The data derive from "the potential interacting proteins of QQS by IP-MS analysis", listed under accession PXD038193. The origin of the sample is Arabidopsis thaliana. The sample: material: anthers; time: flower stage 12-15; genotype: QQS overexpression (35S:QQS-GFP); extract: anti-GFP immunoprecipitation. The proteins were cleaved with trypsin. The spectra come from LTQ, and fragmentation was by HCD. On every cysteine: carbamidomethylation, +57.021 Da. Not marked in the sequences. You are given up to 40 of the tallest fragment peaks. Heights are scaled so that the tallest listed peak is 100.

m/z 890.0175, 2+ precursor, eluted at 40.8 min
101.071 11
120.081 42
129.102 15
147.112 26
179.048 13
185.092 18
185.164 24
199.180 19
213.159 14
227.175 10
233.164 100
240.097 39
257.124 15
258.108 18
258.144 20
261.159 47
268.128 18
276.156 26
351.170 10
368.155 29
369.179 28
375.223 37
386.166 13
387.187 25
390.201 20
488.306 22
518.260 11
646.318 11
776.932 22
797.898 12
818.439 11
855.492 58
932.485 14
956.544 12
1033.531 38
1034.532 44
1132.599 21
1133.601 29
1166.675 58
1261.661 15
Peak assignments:
m/z 147.112: y1 +K
m/z 855.492: y9
m/z 956.544: y10 +T
m/z 1166.675: y12 +PL
m/z 776.932: y16++
m/z 227.175: b2 +II
m/z 129.102: y1-H2O
m/z 199.180: a2
m/z 387.187: PSTT internal
Possible identities: {"IIPSTTPLTPPVSGGLTK": "90%"}
Modifications: none | Elemental formula: C81H139N19O25 | Error: +0.8 ppm | Specificity: one end was not made by the enzyme | Order taken from the database: P3-T6, P7-L8, P10-T17